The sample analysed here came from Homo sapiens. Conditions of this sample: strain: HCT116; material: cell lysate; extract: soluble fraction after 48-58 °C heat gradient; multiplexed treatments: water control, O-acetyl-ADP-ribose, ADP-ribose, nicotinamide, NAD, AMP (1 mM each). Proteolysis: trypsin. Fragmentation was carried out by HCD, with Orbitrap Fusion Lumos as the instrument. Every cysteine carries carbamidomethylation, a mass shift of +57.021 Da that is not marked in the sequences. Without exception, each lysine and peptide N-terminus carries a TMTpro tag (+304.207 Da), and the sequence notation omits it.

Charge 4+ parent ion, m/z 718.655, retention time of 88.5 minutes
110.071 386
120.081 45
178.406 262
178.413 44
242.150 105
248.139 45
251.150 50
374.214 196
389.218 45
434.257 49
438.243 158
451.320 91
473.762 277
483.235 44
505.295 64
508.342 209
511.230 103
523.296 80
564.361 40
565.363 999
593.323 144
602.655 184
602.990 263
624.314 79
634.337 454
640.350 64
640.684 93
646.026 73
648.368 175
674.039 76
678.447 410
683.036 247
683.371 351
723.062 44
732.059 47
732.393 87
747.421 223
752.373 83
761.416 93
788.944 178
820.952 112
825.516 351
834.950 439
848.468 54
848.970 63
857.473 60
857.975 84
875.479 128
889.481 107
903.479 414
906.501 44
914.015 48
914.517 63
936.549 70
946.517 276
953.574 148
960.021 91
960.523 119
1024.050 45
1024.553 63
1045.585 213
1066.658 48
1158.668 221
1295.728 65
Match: EAELQAVLHPEFHIQFLGGK
Confidence: 0.99
Could also be: n/a
Share of listed intensity explained: 83%
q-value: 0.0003
Residues the ladder does not order: P10-E11
Annotation:
451.320	y_1 +K
508.342	y_2 +G
565.363	y_3 +G
678.447	y_4 +L
825.516	y_5 +F
953.574	y_6 +Q
1066.658	y_7 +I
788.944	y_11^2
857.473	y_12^2 +H
914.015	y_13^2 +L
434.257	b_1 +E
505.295	b_2 +A
634.337	b_3 +E
747.421	b_4 +L
875.479	b_5 +Q
946.517	b_6 +A
1045.585	b_7 +V
1158.668	b_8 +L
1295.728	b_9 +H
648.368	b_9^2
761.416	b_11^2 +PE
834.950	b_12^2 +F
903.479	b_13^2 +H
602.655	b_13^3
960.021	b_14^2 +I
640.350	b_14^3
1024.050	b_15^2 +Q
683.036	b_15^3
732.059	b_16^3 +F
936.549	y_6-NH3
848.468	y_12-H2O^2
242.150	LQ internal
251.150	LH internal
389.218	IQF internal
511.230	HPEF internal
624.314	PEFHI internal
752.373	PEFHIQ internal
110.071	immonium H
120.081	immonium F
602.990	b_13^3 13C
640.684	b_14^3 13C
683.371	b_15^3 13C
732.393	b_16^3 13C
848.970	y_12-H2O^2 13C
857.975	y_12^2 13C
914.517	y_13^2 13C
960.523	b_14^2 13C
1024.553	b_15^2 13C